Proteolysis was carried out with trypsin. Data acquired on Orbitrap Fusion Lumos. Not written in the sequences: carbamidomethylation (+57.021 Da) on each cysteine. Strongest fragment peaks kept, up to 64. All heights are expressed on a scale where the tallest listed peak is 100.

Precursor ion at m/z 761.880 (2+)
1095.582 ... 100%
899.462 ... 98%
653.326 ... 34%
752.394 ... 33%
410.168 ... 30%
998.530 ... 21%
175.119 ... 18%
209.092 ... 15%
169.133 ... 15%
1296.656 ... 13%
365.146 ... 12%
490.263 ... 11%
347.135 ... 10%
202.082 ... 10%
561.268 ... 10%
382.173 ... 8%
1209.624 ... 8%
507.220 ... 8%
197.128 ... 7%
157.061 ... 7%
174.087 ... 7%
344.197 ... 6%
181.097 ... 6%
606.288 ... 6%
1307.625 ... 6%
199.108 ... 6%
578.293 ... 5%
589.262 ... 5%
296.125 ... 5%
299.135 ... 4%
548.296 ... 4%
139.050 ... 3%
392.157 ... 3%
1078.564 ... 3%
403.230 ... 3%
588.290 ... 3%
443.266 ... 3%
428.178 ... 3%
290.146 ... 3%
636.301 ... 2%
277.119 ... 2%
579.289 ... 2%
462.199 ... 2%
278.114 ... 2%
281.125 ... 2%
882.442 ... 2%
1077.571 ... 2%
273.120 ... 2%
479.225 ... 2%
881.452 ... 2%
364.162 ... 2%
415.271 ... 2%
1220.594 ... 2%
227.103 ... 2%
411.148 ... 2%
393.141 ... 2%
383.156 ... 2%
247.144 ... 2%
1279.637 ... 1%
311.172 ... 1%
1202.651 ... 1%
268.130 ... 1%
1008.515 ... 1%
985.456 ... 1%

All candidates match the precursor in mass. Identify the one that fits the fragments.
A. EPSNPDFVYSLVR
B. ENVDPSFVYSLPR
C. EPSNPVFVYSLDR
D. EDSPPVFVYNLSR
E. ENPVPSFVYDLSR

Final answer: C, EPSNPVFVYSLDR. b and y ions matched in the spectrum: 8 for A, 1 for B, 14 for C, 1 for D and 5 for E.

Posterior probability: 99%
Interpreted peaks: 175.119 is y1 | 290.146 is y2 | 403.230 is y3 | 490.263 is y4 | 653.326 is y5 | 752.394 is y6 | 899.462 is y7 | 998.530 is y8 | 1095.582 is y9 | 548.296 is y9++ | 1209.624 is y10 | 1296.656 is y11 | 227.103 is b2 | 428.178 is b4 | 273.120 is y2-NH3 | 636.301 is y5-NH3 | 881.452 is y7-H2O | 882.442 is y7-NH3 | 1077.571 is y9-H2O | 1078.564 is y9-NH3 | 1279.637 is y11-NH3 | 209.092 is b2-H2O | 296.125 is b3-H2O | 410.168 is b4-H2O | 411.148 is b4-NH3 | 507.220 is b5-H2O | 606.288 is b6-H2O | 199.108 is a2 | 169.133 is PV-CO internal | 174.087 is SN-CO internal | 197.128 is PV internal | 202.082 is SN internal | 247.144 is VF internal | 281.125 is PSN-H2O internal | 299.135 is PSN internal | 311.172 is NPV internal | 344.197 is PVF internal | 443.266 is PVFV internal